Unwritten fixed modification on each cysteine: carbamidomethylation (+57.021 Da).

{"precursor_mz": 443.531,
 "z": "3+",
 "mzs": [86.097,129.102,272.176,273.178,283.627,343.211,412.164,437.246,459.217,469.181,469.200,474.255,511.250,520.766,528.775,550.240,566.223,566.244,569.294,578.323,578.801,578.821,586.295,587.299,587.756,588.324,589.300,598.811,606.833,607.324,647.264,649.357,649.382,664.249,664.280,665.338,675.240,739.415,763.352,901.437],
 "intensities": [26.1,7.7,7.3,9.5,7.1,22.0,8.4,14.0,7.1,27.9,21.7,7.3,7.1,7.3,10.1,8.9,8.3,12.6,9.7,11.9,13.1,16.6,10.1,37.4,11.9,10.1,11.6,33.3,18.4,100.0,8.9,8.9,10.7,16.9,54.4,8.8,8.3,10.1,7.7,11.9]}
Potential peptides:
1. GPPCGPVNCNEK | 90%
Modified residues: only the fixed ones
Monoisotopic mass: 1327.5649 Da
Bond coverage: 6 of 11
Peak assignments:
550.24 y4+
664.28 y5+
763.35 y6+
459.22 y8++
587.76 y10++
412.16 b4+
469.18 b5+
566.24 b6+
129.10 y1-H2O+

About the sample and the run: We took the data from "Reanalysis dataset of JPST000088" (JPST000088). The sample was sourced from Homo sapiens. Proteins were cut into peptides with trypsin. Spectrometer: TripleTOF 5600.